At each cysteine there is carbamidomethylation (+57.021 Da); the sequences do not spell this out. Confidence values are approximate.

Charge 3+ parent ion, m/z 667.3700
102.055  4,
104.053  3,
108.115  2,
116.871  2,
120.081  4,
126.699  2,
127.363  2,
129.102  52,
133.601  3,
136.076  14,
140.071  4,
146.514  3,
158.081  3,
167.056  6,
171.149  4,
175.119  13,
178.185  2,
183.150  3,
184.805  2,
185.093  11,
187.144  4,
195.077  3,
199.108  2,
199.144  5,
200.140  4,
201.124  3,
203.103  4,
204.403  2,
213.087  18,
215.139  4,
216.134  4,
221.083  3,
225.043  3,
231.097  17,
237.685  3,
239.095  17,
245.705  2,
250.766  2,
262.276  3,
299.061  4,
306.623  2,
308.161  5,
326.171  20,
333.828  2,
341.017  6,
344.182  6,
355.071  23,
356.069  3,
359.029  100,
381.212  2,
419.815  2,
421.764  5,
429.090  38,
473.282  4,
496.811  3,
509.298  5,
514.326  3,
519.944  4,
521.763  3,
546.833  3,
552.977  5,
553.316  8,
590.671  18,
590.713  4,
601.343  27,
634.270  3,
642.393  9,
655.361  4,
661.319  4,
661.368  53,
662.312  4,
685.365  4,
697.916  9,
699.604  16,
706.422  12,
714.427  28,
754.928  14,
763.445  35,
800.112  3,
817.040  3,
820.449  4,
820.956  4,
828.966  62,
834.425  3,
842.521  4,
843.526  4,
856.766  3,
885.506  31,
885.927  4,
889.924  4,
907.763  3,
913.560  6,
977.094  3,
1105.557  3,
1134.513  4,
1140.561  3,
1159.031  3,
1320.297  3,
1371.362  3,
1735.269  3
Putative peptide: ETIMNQEKLAKLQAQVR, near certain
Chemical formula: C85H150N26O27S; Intensity explained: 48%; Cleavages seen: 11 of 16; Taxon: Homo sapiens; Observed mass: 1999.088 Da
Ion assignments:
y1+ +R	175.12
y4+ +AQV	473.28
y5+ +Q	601.34
y6+ +L	714.43
y7+ +K	842.52
y7++	421.76
y8+ +A	913.56
y11++ +EKL	642.39
y12++ +Q	706.42
y13++ +N	763.45
y14++ +M	828.97
y14+++	552.98
y15++ +I	885.51
y15+++	590.67
b2+ +ET	231.10
b3+ +I	344.18
y12-NH3++	697.92
y13-NH3++	754.93
y14-NH3++	820.45
b2-H2O+	213.09
b3-H2O+	326.17
a1+	102.06
a2+	203.10
p-H2O+++	661.37
int. TI-CO	187.14
int. AK	200.14
int. TI	215.14
M immonium	104.05
y14+++ isotope	553.32
y14-NH3++ isotope	820.96
y7+ isotope	843.53

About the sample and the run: The biological material was derived from Homo sapiens. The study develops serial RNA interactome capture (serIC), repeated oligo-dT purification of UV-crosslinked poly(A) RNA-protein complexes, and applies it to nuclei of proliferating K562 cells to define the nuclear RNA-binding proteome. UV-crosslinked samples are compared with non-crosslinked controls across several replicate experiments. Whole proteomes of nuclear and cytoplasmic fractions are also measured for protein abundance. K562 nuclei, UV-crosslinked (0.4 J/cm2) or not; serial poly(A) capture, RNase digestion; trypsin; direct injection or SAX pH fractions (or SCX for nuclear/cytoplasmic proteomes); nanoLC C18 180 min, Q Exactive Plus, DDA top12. Sample conditions: strain: K562; material: cytoplasmic fraction; extract: total protein; method: nanoLC-MS/MS Q Exactive Plus, data-dependent. For digestion, trypsin was used. Fragmentation mode: HCD.